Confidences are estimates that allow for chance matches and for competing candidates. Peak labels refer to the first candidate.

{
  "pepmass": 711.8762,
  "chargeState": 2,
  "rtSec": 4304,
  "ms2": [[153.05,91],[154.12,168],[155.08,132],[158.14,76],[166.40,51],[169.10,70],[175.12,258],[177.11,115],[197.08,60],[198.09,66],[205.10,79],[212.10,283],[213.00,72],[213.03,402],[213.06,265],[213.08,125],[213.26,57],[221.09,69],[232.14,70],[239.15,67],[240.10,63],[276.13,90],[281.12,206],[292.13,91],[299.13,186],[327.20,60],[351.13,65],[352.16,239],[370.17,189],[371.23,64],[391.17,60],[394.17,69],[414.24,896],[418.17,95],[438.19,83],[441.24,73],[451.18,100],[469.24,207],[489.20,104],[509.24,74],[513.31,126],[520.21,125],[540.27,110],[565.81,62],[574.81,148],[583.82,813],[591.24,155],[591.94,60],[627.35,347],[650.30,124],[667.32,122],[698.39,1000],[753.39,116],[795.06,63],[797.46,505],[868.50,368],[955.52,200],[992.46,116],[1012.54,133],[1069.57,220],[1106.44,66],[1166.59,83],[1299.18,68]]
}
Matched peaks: 155.08 (PG internal), 169.10 (PA internal), 175.12 (y(1)), 212.10 (PGG internal), 240.10 (b(2)-NH3), 299.13 (PGGS internal), 370.17 (PGGSA internal), 394.17 (b(4)-NH3), 414.24 (y(4)), 469.24 (PGGSAV internal), 513.31 (y(5)), 574.81 (y(13)-H2O++), 583.82 (y(13)++), 627.35 (y(6)), 698.39 (y(7)), 797.46 (y(8)), 868.50 (y(9)), 955.52 (y(10)), 1069.57 (y(12))
Call: QQPGGSAVANVPAAR (confidence 99%)
Calculated monoisotopic mass: 1421.7375 Da
Intensity explained: 57%
Backbone bonds with an ion: 10 of 14
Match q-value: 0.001
Protein's organism: Chlamydomonas reinhardtii
Neutral mass: 1421.738 Da

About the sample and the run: The sample analysed here came from Chlamydomonas reinhardtii. The sample: material: cells; extract: N-terminal peptides enriched by strong cation exchange; mix: wild type (light label) and metacaspase mutant (heavy label). The proteins were cleaved with trypsin. Acquisition: HCD on Q Exactive HF.